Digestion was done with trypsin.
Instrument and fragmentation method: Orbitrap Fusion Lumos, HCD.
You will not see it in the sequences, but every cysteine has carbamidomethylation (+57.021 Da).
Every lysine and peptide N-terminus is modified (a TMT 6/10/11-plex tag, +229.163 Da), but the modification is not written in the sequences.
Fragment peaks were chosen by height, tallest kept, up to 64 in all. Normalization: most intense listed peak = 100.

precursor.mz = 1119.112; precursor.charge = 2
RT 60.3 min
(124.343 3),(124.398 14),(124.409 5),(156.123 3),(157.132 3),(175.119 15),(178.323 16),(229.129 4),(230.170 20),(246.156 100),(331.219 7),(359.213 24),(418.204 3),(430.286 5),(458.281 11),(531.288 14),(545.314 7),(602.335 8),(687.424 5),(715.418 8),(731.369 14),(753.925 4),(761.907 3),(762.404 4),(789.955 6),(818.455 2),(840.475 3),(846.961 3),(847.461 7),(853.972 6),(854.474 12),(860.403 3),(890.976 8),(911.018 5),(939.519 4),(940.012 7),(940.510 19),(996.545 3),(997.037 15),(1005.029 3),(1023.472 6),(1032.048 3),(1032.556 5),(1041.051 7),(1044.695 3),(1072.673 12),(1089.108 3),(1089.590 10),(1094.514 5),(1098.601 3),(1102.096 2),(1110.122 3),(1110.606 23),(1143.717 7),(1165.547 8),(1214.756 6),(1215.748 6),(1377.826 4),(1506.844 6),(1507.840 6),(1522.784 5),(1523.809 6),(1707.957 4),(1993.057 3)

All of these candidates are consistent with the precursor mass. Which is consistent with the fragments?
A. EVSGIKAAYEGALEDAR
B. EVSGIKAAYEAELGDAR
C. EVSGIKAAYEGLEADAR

Pick B, EVSGIKAAYEAELGDAR. b and y ions with a match: 25 for A, 27 for B and 25 for C.

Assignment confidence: 0.99
Fragment matches: 175.119 (y1); 229.129 (y2-NH3); 230.170 (whole tag); 246.156 (y2); 331.219 (a1); 359.213 (b1); 418.204 (y4); 430.286 (a2); 458.281 (b2); 531.288 (y5); 545.314 (b3); 602.335 (b4); 687.424 (a5); 715.418 (b5); 731.369 (y7); 753.925 (b10^2); 761.907 (y12^2); 762.404 (y12^2 M+1); 818.455 (y13^2); 846.961 (y14^2); 853.972 (b12^2); 854.474 (b12^2 M+1); 860.403 (y8); 940.012 (y16^2); 996.545 (b15^2); 1023.472 (y9); 1032.048 (b16^2); 1032.556 (b16^2 M+1); 1072.673 (b6); 1094.514 (y10); 1110.606 (prec-NH3^2); 1143.717 (b7); 1165.547 (y11); 1214.756 (b8); 1377.826 (b9); 1506.844 (b10); 1507.840 (b10 M+1)